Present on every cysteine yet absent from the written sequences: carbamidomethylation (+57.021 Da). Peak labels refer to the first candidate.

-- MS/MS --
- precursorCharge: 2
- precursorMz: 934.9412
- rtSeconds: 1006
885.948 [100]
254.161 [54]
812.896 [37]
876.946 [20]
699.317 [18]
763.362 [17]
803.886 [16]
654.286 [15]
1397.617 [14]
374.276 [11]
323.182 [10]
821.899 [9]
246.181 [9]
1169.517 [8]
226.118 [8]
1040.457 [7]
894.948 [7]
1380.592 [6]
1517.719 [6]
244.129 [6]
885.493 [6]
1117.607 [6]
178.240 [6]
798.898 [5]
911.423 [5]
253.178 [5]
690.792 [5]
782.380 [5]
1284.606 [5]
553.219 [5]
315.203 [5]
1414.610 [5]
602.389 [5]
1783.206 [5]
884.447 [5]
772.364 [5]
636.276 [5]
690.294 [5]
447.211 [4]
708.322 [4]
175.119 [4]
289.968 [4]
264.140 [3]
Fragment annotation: precursor-H3PO4++ (885.948), b2+ (254.161), b14-H3PO4++ (812.896), b12-H3PO4++ (699.317), b13-H3PO4++ (763.362), b6-H3PO4+ (654.286), b12-H3PO4+ (1397.617), y3+ (374.276), b3-H3PO4+ (323.182), y2+ (246.181), b10-H3PO4+ (1169.517), b9-H3PO4+ (1040.457), b11+ (1380.592), y13-H3PO4+ (1517.719), DK internal (244.129), y9+ (1117.607), b8-H3PO4+ (911.423), b11++ (690.792), b7-H3PO4+ (782.380), y5+ (602.389)
Interpretation: RPS[+79.9663]ESDKEEELDKVK [70%]; alternatively RPSES[+79.9663]DKEEELDKVK [25%]
Protein match: A-kinase anchor protein 12 (Akap12, Q9WTQ5)
Position in protein: 611-625
Species: Mus musculus

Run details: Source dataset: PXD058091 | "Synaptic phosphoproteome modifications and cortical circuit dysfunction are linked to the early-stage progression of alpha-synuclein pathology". The sample was prepared from Mus musculus. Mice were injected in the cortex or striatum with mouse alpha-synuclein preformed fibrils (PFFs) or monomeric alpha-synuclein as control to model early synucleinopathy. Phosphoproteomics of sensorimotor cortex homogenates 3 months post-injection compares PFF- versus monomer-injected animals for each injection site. The digestion used trypsin. Measured on Orbitrap Fusion Lumos (HCD).